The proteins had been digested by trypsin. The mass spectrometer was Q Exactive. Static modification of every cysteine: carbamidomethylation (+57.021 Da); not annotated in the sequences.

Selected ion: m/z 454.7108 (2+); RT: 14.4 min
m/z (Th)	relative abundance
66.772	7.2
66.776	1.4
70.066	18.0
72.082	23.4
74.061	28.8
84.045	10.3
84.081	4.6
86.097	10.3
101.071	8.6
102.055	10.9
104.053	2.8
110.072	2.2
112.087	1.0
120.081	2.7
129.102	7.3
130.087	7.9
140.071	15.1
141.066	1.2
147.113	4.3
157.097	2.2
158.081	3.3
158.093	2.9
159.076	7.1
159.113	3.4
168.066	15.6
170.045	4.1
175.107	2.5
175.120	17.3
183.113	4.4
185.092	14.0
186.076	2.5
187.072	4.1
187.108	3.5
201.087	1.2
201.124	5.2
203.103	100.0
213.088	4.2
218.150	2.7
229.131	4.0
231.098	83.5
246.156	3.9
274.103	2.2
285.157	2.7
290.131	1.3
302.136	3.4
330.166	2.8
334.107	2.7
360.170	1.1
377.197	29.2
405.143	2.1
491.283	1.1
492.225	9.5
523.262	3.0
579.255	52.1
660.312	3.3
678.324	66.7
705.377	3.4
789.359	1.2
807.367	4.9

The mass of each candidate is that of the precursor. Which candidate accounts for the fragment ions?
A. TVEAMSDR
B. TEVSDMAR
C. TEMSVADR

Select B (TEVSDMAR). b and y ions matched: 6 for A, 10 for B and 4 for C.

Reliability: confident, 99%
Annotation: 72.082 imm V; 74.061 a1; 84.045 imm E-H2O; 102.055 imm E; 104.053 imm M; 112.087 imm R-NH3; 158.093 y1-NH3; 159.113 int(VS-CO); 175.120 y1; 187.108 int(VS); 203.103 a2; 213.088 b2-H2O; 229.131 y2-NH3; 231.098 b2; 246.156 y2; 290.131 y5²⁺; 302.136 int(VSD); 330.166 b3; 334.107 int(SDM); 360.170 y3-NH3; 377.197 y3; 405.143 int(SDMA); 492.225 y4; 579.255 y5; 660.312 y6-H2O; 678.324 y6; 789.359 y7-H2O; 807.367 y7